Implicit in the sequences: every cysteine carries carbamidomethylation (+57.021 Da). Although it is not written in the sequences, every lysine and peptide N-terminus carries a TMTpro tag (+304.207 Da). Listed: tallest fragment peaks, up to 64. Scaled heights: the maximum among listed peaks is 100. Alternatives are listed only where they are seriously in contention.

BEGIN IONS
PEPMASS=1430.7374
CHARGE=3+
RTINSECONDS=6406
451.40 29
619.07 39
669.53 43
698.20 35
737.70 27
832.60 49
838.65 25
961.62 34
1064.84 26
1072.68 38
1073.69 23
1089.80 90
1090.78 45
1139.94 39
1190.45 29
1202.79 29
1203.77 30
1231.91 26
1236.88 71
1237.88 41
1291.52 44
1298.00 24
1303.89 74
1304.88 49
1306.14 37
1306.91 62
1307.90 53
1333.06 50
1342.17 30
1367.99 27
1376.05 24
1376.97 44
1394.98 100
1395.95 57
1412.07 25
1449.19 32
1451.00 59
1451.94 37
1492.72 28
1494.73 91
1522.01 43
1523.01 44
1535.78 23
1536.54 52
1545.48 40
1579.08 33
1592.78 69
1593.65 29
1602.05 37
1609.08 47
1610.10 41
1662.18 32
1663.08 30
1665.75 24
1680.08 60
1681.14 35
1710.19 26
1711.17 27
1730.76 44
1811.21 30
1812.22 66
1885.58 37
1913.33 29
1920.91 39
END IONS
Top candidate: KTPEGDASPSTPEENETTTTSAFTIQEYFAK [99%]
Mods: only the fixed ones; Share of listed intensity explained: 66%; Backbone bonds with an ion: 21 of 30; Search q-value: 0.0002; From protein: PIN2/TERF1-interacting telomerase inhibitor 1 (PINX1, Q96BK5); Neutral mass: 4289.190 Da; Order not shown by the fragments: P3-E4, G5-D6, A7-S8, P9-S10, P12-E16, F29-A30
What each peak is:
mz,ion
451.40,y1
619.07,b6^2
669.53,y3
698.20,b8^2
737.70,b1
832.60,y4
838.65,b2
961.62,y5
1064.84,b4
1089.80,y6
1090.78,y6 M+1
1139.94,b16^2
1190.45,b17^2
1202.79,y7
1231.91,b18-H2O^2
1236.88,b6
1237.88,b6 M+1
1291.52,b19^2
1303.89,y8
1304.88,y8 M+1
1306.14,y20^2
1394.98,b8
1395.95,b8 M+1
1412.07,b22-H2O^2
1449.19,y23^2
1451.00,y9
1451.94,y9 M+1
1494.73,b23^2
1522.01,y10
1523.01,y10 M+1
1535.78,b24-H2O^2
1579.08,b10
1609.08,y11
1610.10,y11 M+1
1665.75,b26^2
1680.08,b11
1681.14,b11 M+1
1710.19,y12
1711.17,y12 M+1
1811.21,y13
1920.91,b30^2

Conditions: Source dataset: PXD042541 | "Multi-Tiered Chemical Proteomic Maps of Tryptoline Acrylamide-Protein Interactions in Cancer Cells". The sample is from Homo sapiens. Experimental condition: strain: Ramos; material: cells. Cleavage enzyme: trypsin. Peptide fragmentation: CID. Expect fragment mass errors of up to 0.5 m/z.